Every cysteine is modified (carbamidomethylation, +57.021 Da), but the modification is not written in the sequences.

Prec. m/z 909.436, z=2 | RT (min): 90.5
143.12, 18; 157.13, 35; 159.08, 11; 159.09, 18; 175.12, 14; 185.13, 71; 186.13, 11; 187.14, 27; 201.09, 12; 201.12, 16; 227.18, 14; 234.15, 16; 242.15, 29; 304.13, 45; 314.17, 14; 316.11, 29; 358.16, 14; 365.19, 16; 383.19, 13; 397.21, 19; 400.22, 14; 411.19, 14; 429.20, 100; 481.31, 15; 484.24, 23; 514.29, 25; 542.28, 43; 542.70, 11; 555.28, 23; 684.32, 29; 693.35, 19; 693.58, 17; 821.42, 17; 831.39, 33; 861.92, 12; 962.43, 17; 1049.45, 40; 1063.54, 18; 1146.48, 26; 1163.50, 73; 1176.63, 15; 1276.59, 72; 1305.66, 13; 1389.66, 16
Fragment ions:
| m/z | ion |
|---|---|
| 234.15 | y2 |
| 397.21 | y3 |
| 484.24 | y4 |
| 555.28 | y5 |
| 684.32 | y6 |
| 831.39 | y7 |
| 962.43 | y8 |
| 1049.45 | y9 |
| 1163.50 | y10 |
| 1276.59 | y11 |
| 1389.66 | y12 |
| 185.13 | b2 |
| 314.17 | b3 |
| 429.20 | b4 |
| 542.28 | b5 |
| 1146.48 | y10-NH3 |
| 411.19 | b4-H2O |
| 157.13 | a2 |
| 514.29 | a5 |
| 159.08 | int(AS) |
| 201.09 | int(AE) |
| 227.18 | int(IL) |
| 316.11 | int(AED) |
| 358.16 | int(EDI) |
Sequences that fit:
1. LAEDILNSMFEASYSK	0.99
Formula: C80H124N18O28S; Cleavages seen: 13 of 15; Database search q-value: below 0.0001; Taxon: Bos taurus; Neutral mass: 1816.857 Da
Further peaks fit a co-eluting peptide: TLQGLEIELQSQLSMK (2+, m/z 909.49): y3 365.19, b4 400.22, y6 693.35, y7 821.42, y9 1063.54, y10 1176.63

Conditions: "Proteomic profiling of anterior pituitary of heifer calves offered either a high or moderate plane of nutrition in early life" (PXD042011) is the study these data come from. The biological source of the sample is Bos taurus. Conditions of this sample: material: anterior pituitary; time: 21 weeks of age. The protease here was trypsin. Fragmentation by HCD; spectra measured on Q Exactive HF.